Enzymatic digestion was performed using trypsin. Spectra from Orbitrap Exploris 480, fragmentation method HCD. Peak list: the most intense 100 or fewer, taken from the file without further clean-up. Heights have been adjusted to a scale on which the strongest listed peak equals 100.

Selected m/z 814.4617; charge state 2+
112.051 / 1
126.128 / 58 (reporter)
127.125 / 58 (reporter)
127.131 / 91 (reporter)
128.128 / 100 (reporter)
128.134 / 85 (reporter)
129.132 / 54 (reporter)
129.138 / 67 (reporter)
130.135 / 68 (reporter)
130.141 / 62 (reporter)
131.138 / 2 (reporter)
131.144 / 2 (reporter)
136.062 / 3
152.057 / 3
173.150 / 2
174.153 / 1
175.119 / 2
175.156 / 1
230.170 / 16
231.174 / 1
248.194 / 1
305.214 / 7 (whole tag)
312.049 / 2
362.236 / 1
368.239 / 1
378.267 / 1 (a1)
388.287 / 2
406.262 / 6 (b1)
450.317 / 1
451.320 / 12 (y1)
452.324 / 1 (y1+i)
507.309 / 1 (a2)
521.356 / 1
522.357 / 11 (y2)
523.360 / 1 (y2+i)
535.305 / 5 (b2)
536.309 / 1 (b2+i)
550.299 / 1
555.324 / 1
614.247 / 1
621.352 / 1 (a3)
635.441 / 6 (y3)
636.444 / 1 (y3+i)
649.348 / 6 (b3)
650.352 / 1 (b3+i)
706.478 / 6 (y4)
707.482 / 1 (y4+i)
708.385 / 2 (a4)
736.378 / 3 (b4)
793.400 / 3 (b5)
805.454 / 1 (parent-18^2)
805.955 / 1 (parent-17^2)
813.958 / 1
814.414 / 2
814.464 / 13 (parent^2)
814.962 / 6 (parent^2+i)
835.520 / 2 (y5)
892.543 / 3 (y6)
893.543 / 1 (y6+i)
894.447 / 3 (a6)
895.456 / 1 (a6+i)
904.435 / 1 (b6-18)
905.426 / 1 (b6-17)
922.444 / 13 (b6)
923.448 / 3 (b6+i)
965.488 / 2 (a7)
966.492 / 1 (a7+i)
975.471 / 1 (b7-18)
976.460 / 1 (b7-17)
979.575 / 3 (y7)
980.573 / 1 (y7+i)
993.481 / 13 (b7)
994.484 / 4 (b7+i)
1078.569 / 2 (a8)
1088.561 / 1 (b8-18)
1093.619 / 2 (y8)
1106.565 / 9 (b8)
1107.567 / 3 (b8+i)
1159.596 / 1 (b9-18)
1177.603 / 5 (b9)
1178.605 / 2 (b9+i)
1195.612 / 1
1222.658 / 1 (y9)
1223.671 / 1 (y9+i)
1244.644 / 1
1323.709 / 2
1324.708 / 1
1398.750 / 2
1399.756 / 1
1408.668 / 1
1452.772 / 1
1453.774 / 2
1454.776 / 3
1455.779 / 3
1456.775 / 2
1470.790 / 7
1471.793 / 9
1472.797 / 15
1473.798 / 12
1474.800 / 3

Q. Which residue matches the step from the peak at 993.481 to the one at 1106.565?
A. Observed difference: 113.084. Matching residue: leucine or isoleucine (L/I). Residue mass: 113.084.

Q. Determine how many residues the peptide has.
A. Number of residues: 10.

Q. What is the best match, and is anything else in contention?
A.
1. [TMTpro]-TENSGEALAK[TMTpro] - near certain, 99%